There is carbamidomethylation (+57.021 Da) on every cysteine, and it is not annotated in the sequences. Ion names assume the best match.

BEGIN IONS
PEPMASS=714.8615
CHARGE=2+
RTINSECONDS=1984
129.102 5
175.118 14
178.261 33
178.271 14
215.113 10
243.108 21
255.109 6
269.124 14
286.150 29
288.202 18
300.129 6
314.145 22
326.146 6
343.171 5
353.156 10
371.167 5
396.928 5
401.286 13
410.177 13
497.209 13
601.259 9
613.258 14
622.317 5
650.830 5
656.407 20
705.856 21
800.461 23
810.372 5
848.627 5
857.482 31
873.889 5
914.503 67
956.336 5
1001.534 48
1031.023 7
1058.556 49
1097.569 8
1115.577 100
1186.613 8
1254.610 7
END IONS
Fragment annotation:
mz,ion
175.118,y1
215.113,a4
243.108,b4
286.150,a5
288.202,y2
314.145,b5
343.171,a6
353.156,b6-H2O
371.167,b6
401.286,y3
410.177,b7-H2O
497.209,b8-H2O
622.317,y15^2
650.830,y16^2
656.407,y6
705.856,parent-H2O^2
800.461,y8
857.482,y9
914.503,y10
1001.534,y11
1058.556,y12
1097.569,y13-H2O
1115.577,y13
1186.613,y14
1254.610,b17
Rank 1: AGGGAGGSGGSGPSAILR
Match probability: 0.99
Modified residues: none
Chemical formula: C57H97N21O22
Calculated monoisotopic mass: 1427.7117 Da
Precursor mass error: -2.3 ppm
Observed mass: 1427.708 Da
Stretches of unproven order: A1-G2, S11-G12, P13-A15

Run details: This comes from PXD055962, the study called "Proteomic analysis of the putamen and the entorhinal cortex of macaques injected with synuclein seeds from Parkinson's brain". Experimental condition: organism: Papio (baboon). Peptides were produced with trypsin as the protease. MS2 spectra: HCD, acquired on Orbitrap Fusion Lumos.